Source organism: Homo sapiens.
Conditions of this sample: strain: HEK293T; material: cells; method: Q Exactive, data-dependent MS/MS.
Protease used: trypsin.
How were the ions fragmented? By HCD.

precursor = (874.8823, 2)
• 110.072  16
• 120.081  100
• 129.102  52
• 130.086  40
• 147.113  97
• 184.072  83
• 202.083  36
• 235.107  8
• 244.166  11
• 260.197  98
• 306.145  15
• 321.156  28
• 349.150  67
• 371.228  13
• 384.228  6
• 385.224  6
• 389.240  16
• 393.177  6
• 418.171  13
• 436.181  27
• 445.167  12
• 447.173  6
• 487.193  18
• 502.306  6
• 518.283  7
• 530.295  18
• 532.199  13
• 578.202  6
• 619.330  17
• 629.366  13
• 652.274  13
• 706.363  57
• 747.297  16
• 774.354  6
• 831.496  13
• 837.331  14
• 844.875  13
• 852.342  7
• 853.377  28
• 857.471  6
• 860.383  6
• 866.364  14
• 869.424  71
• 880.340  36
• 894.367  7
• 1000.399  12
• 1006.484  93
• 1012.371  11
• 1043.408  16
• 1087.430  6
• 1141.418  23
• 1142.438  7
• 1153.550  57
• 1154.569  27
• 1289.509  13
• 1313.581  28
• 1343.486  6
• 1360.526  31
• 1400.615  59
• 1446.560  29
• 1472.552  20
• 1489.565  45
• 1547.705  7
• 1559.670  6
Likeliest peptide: [Carbamyl]-SAFSC[Carbamidomethyl]FHYSTEEIK
Est. probability: 99%
Runners-up: none found
Mods: carbamylation on the N-terminus and carbamidomethylation on C5; Monoisotopic mass: 1747.7512 Da; Intensity explained: 77%; Backbone bonds with an ion: 12 of 13; Species: Homo sapiens
Interpreted peaks:
110.072: imm H
120.081: imm F
129.102: y1-H2O
130.086: y1-NH3
147.113: y1
184.072: b2-H2O
202.083: b2
235.107: internal FS
260.197: y2
306.145: internal AFS
321.156: a3
349.150: b3
371.228: y3-H2O
389.240: y3
418.171: b4-H2O
436.181: b4
445.167: internal C[Carbamidomethyl]FH
447.173: internal STEE
518.283: y4
532.199: internal SC[Carbamidomethyl]FH
578.202: b5-H2O
619.330: y5
706.363: y6
852.342: a7
866.364: precursor-NH3^2
869.424: y7
880.340: b7
1006.484: y8
1043.408: b8
1153.550: y9
1313.581: y10
1360.526: b11
1400.615: y11
1489.565: b12